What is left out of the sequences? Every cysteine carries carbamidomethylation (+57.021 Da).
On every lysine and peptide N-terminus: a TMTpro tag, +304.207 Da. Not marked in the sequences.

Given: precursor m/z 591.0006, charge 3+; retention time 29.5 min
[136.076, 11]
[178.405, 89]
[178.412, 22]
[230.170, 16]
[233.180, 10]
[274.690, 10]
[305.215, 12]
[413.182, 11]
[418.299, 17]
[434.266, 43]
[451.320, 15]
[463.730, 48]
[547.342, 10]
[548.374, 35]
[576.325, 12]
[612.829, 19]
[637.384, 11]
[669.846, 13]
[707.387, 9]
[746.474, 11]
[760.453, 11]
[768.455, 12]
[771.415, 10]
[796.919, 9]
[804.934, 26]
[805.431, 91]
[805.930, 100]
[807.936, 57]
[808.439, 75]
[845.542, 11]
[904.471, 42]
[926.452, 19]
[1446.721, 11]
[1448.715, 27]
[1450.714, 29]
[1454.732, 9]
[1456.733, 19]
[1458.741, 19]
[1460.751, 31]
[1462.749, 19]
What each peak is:
- y2^2+, 274.690
- whole tag, 305.215
- b1, 418.299
- y1, 451.320
- b2, 547.342
- y2, 548.374
- y9^2+, 612.829
- y4, 746.474
- y5, 845.542
- b6, 926.452
Interpretation: LEGQGDVPTPK and a sodium ion in place of a proton (+21.982 Da), position not fixed by the fragments (0.40); something unlisted (0.60)
Precursor neutral mass: 1769.980 Da

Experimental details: The origin of the sample is Homo sapiens. Protease: trypsin. Instrument: Orbitrap Fusion Lumos, HCD.